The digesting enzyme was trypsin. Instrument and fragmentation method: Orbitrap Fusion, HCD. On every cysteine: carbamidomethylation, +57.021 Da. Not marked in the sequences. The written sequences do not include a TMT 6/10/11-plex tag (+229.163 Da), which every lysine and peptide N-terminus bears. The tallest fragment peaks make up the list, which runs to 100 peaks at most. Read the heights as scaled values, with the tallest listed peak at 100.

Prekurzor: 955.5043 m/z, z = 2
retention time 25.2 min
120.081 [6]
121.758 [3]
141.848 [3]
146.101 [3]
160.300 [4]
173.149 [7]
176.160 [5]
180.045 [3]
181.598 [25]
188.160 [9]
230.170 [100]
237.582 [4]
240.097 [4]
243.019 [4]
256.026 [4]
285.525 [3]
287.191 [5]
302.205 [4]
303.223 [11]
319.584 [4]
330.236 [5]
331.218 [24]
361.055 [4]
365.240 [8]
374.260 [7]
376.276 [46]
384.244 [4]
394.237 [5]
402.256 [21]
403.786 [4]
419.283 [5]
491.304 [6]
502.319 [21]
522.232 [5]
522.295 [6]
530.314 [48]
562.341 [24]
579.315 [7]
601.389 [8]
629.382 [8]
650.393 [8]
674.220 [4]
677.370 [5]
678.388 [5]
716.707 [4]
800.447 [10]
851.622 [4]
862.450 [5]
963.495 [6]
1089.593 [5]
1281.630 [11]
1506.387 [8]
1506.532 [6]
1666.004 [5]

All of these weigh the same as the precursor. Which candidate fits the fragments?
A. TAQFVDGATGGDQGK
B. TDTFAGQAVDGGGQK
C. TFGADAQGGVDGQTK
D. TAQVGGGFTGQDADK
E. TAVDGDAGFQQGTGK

Result: D, TAQVGGGFTGQDADK.

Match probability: 99%
Fragment matches: [(120.081, "immonium F"), (230.170, "whole tag"), (303.223, "a1"), (331.218, "b1"), (374.260, "a2"), (376.276, "y1"), (384.244, "b2-H2O"), (402.256, "b2"), (491.304, "y2"), (502.319, "a3"), (530.314, "b3"), (562.341, "y3"), (601.389, "a4"), (629.382, "b4"), (677.370, "y4"), (800.447, "b7"), (862.450, "y6"), (963.495, "y7"), (1281.630, "y11")]